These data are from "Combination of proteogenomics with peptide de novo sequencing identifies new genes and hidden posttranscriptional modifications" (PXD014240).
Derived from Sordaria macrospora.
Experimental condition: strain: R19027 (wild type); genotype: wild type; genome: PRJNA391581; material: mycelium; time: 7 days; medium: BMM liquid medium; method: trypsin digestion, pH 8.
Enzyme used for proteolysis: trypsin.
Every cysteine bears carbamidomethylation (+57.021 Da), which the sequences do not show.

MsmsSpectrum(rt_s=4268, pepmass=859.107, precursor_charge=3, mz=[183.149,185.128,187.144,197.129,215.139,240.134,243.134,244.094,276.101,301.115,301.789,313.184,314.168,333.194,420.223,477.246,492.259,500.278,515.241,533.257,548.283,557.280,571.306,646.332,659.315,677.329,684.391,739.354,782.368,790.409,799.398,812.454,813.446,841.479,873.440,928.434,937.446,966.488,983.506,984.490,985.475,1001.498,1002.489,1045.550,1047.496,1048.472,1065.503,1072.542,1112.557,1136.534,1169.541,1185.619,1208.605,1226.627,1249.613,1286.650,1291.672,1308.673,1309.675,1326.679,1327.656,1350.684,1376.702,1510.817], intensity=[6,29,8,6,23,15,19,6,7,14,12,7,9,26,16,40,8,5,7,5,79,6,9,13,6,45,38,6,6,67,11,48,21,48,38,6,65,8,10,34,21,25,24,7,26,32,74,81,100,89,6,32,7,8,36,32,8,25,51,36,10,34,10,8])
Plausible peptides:
- ALEKELQGNELTLAQM(ox)LEAGSWK | 99%
Molecular formula: C112H183N29O38S
Protein match: Uncharacterized protein (SMACR_03939, A0A8S9A350)
Residues whose order the peaks leave open: A1-L2, K4-E5, G8-N9, W22-K23
Labelled peaks: 185.13 = b2; 187.14 = int. LT-CO; 197.13 = int. LT-H2O; 215.14 = int. LT; 243.13 = int. LE; 244.09 = int. NE; 276.10 = int. QM(ox); 301.12 = int. GNE; 313.18 = int. LAQ; 314.17 = b3; 333.19 = y2; 420.22 = y3; 477.25 = y4; 492.26 = b9++; 533.26 = y9++; 548.28 = y5; 571.31 = b5; 659.32 = y6-H2O; 677.33 = y6; 684.39 = b6; 790.41 = y7; 812.45 = b7; 873.44 = y16-H2O++; 937.45 = y8; 966.49 = b9-NH3; 983.51 = b9; 1001.50 = y9-CH4SO; 1047.50 = y9-H2O; 1048.47 = y9-NH3; 1065.50 = y9; 1072.54 = y10-CH4SO; 1112.56 = b10; 1136.53 = y10; 1185.62 = y11-CH4SO; 1208.61 = b11-NH3; 1249.61 = y11; 1308.67 = b12-H2O; 1309.68 = b12-NH3; 1326.68 = b12; 1350.68 = y12; 1510.82 = b14